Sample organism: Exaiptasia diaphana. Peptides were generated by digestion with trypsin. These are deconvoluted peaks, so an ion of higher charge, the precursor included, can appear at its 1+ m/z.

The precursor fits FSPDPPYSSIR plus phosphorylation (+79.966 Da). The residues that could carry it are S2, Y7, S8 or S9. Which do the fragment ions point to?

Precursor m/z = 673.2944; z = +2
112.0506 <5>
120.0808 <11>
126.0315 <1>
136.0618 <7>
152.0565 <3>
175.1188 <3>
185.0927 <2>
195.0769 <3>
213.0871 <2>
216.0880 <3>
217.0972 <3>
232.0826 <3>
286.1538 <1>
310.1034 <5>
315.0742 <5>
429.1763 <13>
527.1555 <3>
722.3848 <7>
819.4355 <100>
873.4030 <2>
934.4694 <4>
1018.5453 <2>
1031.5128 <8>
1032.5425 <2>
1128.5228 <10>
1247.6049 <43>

Answer: S2 (FS(ph)PDPPYSSIR). The ions y6 at 722.3848, y7 at 819.4355 and y9 at 1031.5128 fit S2 and not Y7. The evidence from y6 at 722.3848, y7 at 819.4355 and y9 at 1031.5128 fits S2 and not S8. S2, not S9, is consistent with y6 at 722.3848, y7 at 819.4355 and y9 at 1031.5128.

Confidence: 99%
Peak labels:
120.0808,imm. F
175.1188,y1
185.0927,internal PD-CO
213.0871,internal PD
217.0972,b2-H3PO4
315.0742,b2
429.1763,b4-H3PO4
527.1555,b4
722.3848,y6
819.4355,y7
934.4694,y8
1031.5128,y9